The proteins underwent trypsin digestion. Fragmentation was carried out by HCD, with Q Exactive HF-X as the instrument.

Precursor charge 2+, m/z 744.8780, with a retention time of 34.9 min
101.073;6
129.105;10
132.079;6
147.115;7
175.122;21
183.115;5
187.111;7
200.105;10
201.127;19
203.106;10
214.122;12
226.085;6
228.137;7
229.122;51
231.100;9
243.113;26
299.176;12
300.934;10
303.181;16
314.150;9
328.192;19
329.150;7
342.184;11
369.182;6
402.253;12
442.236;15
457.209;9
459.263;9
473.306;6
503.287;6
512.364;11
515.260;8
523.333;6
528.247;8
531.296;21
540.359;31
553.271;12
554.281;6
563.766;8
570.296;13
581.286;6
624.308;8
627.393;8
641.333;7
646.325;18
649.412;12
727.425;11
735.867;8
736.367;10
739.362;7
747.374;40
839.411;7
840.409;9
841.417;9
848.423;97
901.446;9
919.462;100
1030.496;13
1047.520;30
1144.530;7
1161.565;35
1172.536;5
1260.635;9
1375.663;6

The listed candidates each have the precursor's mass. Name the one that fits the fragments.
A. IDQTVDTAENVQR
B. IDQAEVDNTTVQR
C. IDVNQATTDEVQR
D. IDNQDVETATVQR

Candidate C, IDVNQATTDEVQR. b and y ions matched to peaks: 6 for A, 7 for B, 18 for C and 7 for D.

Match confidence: 99%
Explained peaks: y1 at 175.122, y2 at 303.181, y3 at 402.253, y4 at 531.296, y5 at 646.325, y6 at 747.374, y7 at 848.423, y8 at 919.462, y9 at 1047.520, y10 at 1161.565, y10++ at 581.286, y11 at 1260.635, y12 at 1375.663, b2 at 229.122, b3 at 328.192, b4 at 442.236, b5 at 570.296, b6 at 641.333, y8-H2O at 901.446, y9-NH3 at 1030.496, y9-H2O++ at 515.260, y10-NH3 at 1144.530, b5-NH3 at 553.271, b6-NH3 at 624.308, a2 at 201.127, p-H2O++ at 735.867, p-NH3++ at 736.367, internal-QA at 200.105, internal-TT at 203.106, internal-VN at 214.122, internal-VQ at 228.137, internal-NQ at 243.113, internal-NQA at 314.150, internal-DVN at 329.150, internal-VNQ at 342.184, internal-DVNQ at 457.209, imm. Q at 101.073